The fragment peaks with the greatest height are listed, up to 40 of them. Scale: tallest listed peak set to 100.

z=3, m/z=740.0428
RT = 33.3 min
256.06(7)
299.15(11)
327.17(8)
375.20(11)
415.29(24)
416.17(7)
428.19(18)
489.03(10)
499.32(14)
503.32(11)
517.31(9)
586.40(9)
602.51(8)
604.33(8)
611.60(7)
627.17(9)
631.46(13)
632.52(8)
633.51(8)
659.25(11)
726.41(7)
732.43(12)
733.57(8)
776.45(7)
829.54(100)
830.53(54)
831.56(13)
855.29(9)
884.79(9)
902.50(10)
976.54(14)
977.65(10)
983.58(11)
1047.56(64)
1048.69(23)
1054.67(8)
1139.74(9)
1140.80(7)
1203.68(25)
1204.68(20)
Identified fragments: b3-H2O (256.06), b4 (375.20), y7++ (415.29), b5-H2O (428.19), y8++ (489.03), b11-H2O++ or b6-H2O (499.32), y4 (503.32), b6 (517.31), b13++ (586.40), y11++ (602.51), b7 (604.33), y5 (631.46), y12++ (659.25), y6 (732.43), y7 (829.54), y7 isotope (830.53), b10 (902.50), y8 (976.54), y8 isotope (977.65), y9 (1047.56), y9 isotope (1048.69), b12-H2O (1054.67), y11 (1203.68), y11 isotope (1204.68)
ID: GTDTAASGQLIGVAM[Oxidation]PTQSLQR (confidence 0.99)
Mods: oxidation on M15; Chemical formula: C91H156N28O34S; Theoretical neutral mass: 2217.1059 Da; Precursor mass error: +0.3 ppm; Species: Ruminiclostridium cellulolyticum; Measured neutral mass: 2217.107 Da; Residues whose order the peaks leave open: G1-T4, G8-L10, G12-V13, S19-R22

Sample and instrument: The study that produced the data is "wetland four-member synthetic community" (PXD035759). Sample conditions: organism: Ruminiclostridium cellulolyticum + Desulfovibrio vulgaris + Methanospirillum hungatei + Methanosaeta concilii; strain: H10 + Hildenborough + JF-1 + GP6; material: cells (quad-culture cell pellet); medium: modified VM medium with 10 g/L cellulose. The protease used was trypsin. Spectra were recorded on LTQ Orbitrap Elite using HCD fragmentation. MS2 resolution: low (0.5 m/z tolerance).